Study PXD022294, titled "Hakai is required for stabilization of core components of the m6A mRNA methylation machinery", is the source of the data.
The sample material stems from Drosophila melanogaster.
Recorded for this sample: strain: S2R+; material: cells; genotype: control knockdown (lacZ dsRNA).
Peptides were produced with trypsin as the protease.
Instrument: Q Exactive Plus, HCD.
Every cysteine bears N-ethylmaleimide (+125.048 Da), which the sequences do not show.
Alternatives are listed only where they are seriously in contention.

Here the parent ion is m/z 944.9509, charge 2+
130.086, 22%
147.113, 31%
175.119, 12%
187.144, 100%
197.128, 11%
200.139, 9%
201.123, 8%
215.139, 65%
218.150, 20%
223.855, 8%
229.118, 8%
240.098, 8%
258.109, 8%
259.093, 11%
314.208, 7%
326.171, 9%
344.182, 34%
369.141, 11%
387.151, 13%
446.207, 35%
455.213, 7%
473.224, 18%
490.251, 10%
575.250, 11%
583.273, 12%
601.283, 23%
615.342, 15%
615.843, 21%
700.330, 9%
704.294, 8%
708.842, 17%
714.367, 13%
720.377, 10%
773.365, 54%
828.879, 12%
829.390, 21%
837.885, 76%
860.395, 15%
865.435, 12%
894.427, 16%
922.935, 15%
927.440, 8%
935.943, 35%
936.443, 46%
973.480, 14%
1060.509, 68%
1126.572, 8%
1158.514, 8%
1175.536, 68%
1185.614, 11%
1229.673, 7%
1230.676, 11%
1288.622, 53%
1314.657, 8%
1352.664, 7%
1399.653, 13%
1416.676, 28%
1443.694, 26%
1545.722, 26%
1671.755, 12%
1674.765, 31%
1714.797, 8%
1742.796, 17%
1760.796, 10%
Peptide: TLEEQIDSLREECAK
Match confidence: 99%
Modified residues: only the fixed ones | Elemental formula: C78H129N21O31S | Calculated mass: 1887.8884 Da | Cleavages seen: 14 of 14 | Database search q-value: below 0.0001 | Source protein: Kinesin heavy chain (Khc, P17210) | Protein positions: 683-697 | Organism: Drosophila melanogaster | Residues the ladder does not order: none
Assignments:
ion	m/z
y1	147.11
y2	218.15
y3	446.21
y4	575.25
y5	704.29
y6	860.40
y7	973.48
y8	1060.51
y9	1175.54
y10	1288.62
y11	1416.68
y11 2+	708.84
y12	1545.72
y12 2+	773.37
y13	1674.77
y13 2+	837.89
y14 2+	894.43
b2	215.14
b3	344.18
b4	473.22
b5	601.28
b6	714.37
b7	829.39
b10	1185.61
b11	1314.66
b12	1443.69
b13	1671.76
b14	1742.80
y1-NH3	130.09
y2-H2O	200.14
y2-NH3	201.12
y9-NH3	1158.51
y11-NH3	1399.65
y11-NH3 2+	700.33
y13-H2O 2+	828.88
b2-H2O	197.13
b3-H2O	326.17
b4-H2O	455.21
b5-H2O	583.27
a2	187.14
a14	1714.80
prec-H2O 2+	935.94
prec-NH3 2+	936.44
int. ID	229.12
int. EQ-H2O	240.10
int. EQ	258.11
int. EE	259.09
int. EEQ-H2O	369.14
int. EEQ	387.15